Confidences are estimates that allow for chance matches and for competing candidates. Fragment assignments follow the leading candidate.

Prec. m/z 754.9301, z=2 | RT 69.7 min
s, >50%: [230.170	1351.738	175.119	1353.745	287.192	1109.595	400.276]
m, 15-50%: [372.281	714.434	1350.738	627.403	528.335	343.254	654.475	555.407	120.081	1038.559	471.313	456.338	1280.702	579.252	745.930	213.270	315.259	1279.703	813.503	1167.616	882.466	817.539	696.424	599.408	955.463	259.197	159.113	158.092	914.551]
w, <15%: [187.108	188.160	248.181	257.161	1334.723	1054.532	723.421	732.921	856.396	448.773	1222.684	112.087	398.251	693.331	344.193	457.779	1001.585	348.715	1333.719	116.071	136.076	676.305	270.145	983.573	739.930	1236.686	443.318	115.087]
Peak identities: y1 175.119, y8 882.466, y10 1038.559, y11 1109.595, y12 1222.684, b1 287.192, b2 400.276, b3 471.313, b4 528.335, b5 627.403, b6 714.434, b7 813.503, b8 914.551, b9 1001.585, y1-NH3 158.092, y2-NH3 257.161, y3-NH3 344.193, b6-H2O 696.424, b9-H2O 983.573, a1 259.197, a2 372.281, a3 443.318, a5 599.408, precursor-H2O^2+ 745.930, VS-CO internal 159.113, VS internal 187.108, Imm-R-NH3 112.087, Imm-F 120.081, tag ion 230.170
First choice: (+229.16)-GIAGVSVTSFSVR
Reliability: 0.99
Modifications: a TMT 6/10/11-plex tag on the N-terminus
Precursor mass error: -6.9 ppm
Matched intensity: 55%
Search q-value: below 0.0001
Neutral mass: 1507.846 Da
Order not fixed by the main ion series: F10-V12

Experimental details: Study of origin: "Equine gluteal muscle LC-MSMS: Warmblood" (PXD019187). Source organism: Equus caballus. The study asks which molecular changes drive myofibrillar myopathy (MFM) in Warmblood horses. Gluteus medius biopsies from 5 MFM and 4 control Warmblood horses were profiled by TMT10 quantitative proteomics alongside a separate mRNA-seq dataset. Recorded for this sample: strain: Warmblood; material: gluteus medius muscle; mixed groups: myofibrillar myopathy and control horses in one TMT10 set; extract: RIPA buffer protein extract, tryptic peptides. The digestion used trypsin. Tandem mass spectra were obtained on Q Exactive HF.